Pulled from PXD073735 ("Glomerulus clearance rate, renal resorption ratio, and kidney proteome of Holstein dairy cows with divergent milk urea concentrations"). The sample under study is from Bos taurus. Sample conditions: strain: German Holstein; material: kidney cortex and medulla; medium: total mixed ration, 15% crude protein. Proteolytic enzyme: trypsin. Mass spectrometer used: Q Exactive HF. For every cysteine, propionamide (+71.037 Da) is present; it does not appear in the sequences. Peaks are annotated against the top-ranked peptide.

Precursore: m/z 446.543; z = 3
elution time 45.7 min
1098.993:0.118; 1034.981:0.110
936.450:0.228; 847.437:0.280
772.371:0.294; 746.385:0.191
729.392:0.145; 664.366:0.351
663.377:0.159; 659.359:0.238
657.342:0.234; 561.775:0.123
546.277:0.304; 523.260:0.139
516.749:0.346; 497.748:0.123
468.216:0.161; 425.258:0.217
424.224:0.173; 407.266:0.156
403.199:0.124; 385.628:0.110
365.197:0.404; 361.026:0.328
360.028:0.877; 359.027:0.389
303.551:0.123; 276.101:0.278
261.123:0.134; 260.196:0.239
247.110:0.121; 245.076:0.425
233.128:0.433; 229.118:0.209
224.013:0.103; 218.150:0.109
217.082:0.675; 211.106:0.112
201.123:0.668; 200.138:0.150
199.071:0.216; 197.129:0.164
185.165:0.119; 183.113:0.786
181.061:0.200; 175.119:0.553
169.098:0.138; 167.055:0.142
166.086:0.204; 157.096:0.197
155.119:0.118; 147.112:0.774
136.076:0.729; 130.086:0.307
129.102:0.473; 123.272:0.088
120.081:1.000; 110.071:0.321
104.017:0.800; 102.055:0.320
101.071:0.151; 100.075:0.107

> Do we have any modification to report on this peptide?
Yes. What should be reported: oxidation on M4.

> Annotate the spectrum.
175.119	y1
546.277	y4
659.359	y5
746.385	y6
847.437	y7
424.224	y7(2+)
245.076	b2
217.082	a2
102.055	E immonium
110.071	H immonium
120.081	F immonium

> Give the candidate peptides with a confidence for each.
1. DEVM(+15.99)TSLSHFR: 99%

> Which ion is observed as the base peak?
That peak, m/z 120.081, is F immonium: the immonium ion of phenylalanine.

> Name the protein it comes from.
Hydroxylysine kinase (HYKK, A5PJU6), residues 212 to 222.